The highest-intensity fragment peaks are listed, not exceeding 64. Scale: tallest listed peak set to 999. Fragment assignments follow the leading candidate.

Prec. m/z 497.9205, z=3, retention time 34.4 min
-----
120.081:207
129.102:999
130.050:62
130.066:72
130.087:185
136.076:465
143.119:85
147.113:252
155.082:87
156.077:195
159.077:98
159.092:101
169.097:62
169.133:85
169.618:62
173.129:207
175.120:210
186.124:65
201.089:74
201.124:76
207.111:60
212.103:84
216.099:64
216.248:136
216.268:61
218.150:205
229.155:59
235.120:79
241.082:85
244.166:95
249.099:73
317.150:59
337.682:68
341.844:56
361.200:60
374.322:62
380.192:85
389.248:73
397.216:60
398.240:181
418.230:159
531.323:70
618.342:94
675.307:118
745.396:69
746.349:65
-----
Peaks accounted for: 129.102 y(1)-H2O+, 136.076 Y immonium, 147.113 y(1)+, 218.150 y(2)+, 130.087 y(1)-NH3+, 418.230 y(4)+, 675.307 b(6)+, 618.342 y(6)+, 380.192 b(4)-NH3+, 201.124 y(2)-NH3+, 531.323 y(5)+, 746.349 b(7)+, 186.124 b(2)+, 169.097 b(2)-NH3+, 397.216 b(4)+
First choice: KGPNYDAQSIAEAK
How sure: near certain
Modifications: none
Monoisotopic mass: 1490.7365 Da
Mass error: +2.1 ppm
Explained intensity: 50%
Bonds covered: 9 of 13
Observed mass: 1490.740 Da

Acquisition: Recorded for this sample: material: conidial surface peptides (trypsin shaving); medium: potato dextrose agar. Protein cleavage by trypsin. The instrument used was Q Exactive HF.